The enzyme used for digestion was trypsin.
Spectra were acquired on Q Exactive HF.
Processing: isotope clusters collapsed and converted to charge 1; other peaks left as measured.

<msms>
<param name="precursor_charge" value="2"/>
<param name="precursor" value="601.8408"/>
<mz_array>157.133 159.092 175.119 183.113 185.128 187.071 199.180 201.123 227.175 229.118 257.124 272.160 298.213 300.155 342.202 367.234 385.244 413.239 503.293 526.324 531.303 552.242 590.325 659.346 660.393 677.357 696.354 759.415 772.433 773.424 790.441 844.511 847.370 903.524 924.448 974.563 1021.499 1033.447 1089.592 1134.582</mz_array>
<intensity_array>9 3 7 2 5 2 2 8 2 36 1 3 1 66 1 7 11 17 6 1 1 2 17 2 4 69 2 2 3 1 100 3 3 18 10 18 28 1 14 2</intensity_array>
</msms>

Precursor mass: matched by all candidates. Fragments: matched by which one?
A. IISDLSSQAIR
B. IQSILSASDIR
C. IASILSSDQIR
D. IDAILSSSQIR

Option D.

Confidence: 0.99
Annotation:
mz,ion
175.119,y1
503.293,y4
590.325,y5
677.357,y6
790.441,y7
903.524,y8
974.563,y9
1089.592,y10
229.118,b2
300.155,b3
413.239,b4
526.324,b5
659.346,y6-H2O
772.433,y7-H2O
201.123,a2
272.160,a3
385.244,a4
157.133,int(AI-CO)
185.128,int(AI)
187.071,int(DA)
199.180,int(IL-CO)
227.175,int(IL)
298.213,int(AIL)